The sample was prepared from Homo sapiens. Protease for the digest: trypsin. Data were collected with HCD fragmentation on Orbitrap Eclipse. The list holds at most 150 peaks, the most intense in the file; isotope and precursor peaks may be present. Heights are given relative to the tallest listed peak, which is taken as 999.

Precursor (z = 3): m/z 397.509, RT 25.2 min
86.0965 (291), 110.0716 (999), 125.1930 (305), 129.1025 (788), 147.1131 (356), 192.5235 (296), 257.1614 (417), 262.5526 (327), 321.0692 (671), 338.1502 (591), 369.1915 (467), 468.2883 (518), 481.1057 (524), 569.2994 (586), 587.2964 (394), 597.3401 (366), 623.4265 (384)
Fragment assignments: [(147.1131, "y1 +K"), (468.2883, "y4 +AHL"), (597.3401, "y5 +E"), (321.0692, "b2 +C[Carbamidomethyl]C[Carbamidomethyl]"), (481.1057, "b3 +C[Carbamidomethyl]"), (129.1025, "y1-18"), (86.0965, "imm L/I"), (110.0716, "imm H")]
Peptide candidates:
  C[Carbamidomethyl]C[Carbamidomethyl]C[Carbamidomethyl]IEAHLK [99%]
PTMs: carbamidomethylation on C1, carbamidomethylation on C2 and carbamidomethylation on C3 | Molecular formula: C47H79N15O15S3 | Matched intensity: 55% | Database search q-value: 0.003 | Residues the ladder does not order: A6-L8